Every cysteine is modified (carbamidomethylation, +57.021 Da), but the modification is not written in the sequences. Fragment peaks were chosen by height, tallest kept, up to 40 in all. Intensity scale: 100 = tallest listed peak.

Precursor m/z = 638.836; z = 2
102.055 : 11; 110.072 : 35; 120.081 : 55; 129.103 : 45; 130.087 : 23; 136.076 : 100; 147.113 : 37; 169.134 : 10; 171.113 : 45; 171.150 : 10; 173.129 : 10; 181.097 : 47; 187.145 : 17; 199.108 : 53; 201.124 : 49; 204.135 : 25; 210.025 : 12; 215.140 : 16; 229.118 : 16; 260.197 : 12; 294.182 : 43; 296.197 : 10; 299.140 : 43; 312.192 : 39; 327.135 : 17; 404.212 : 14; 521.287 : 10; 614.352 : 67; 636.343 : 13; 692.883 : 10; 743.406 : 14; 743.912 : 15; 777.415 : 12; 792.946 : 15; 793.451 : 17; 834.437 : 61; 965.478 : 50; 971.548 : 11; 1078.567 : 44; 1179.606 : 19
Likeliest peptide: PTLMGYPLAEGK
Probability: 99%
Elemental formula: C58H93N13O17S; Calculated monoisotopic mass: 1275.6533 Da; Backbone bonds with an ion: 9 of 11; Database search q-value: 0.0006; Organism: Mus musculus; Measured neutral mass: 1275.657 Da; Stretches of unproven order: P7-L8, A9-E10
Matched peaks:
102.055  imm E
129.103  y1-H2O
130.087  y1-NH3
136.076  imm Y
147.113  y1
171.113  a2
181.097  b2-H2O
187.145  TL-CO internal
199.108  b2
204.135  y2
215.140  TL internal
294.182  b3-H2O
312.192  b3
404.212  y4
614.352  y6
777.415  y7
834.437  y8
965.478  y9
1078.567  y10
1179.606  y11

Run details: Sample species: Mus musculus. Recorded for this sample: material: primary hepatocytes; genotype: liver-specific Cluh knockout. Digestion enzyme: trypsin. Note that the data were acquired on Q Exactive with HCD fragmentation.